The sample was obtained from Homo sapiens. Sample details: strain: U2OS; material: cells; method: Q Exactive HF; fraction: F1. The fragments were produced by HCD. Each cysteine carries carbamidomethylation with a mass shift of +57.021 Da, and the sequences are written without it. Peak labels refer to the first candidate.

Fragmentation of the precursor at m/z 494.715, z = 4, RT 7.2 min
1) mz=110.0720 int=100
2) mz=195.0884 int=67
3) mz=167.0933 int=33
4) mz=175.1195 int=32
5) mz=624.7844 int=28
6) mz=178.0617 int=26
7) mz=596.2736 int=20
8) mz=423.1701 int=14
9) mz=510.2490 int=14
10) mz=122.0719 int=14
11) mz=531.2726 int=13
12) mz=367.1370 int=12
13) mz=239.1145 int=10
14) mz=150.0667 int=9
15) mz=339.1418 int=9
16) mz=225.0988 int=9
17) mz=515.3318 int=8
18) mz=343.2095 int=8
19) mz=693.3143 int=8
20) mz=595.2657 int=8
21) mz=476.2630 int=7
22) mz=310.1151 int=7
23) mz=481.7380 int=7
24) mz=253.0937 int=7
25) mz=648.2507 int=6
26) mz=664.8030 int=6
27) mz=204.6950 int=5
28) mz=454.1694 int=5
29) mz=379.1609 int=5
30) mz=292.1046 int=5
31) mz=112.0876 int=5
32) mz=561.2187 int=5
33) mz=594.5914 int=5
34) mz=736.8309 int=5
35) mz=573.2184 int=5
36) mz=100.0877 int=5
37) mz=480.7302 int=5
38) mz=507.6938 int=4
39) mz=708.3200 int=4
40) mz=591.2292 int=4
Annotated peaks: imm H at 110.0720 | imm R-NH3 at 112.0876 | GH-CO internal at 167.0933 | y1 at 175.1195 | GH internal at 195.0884 | a2 at 225.0988 | b2 at 253.0937 | b3-H2O at 292.1046 | b3 at 310.1151 | a4 at 339.1418 | b4 at 367.1370 | y8++ at 510.2490 | y4 at 531.2726 | b6-H2O at 573.2184 | b6 at 591.2292 | y10++ at 596.2736 | y11++ at 624.7844 | y12++ at 693.3143 | y13++ at 736.8309
Sequence: HDGGHSHGGDMSNRPVCR [secure]
PTMs: only the fixed ones | Calculated monoisotopic mass: 1974.8286 Da | Intensity explained: 70% | Source protein: Serine/threonine-protein phosphatase 1 regulatory subunit 10 (PPP1R10, Q96QC0) | Protein positions: 896-913 | Taxon: Homo sapiens | Order taken from the database: H1-D2, G9-D10, M11-R14, P15-C17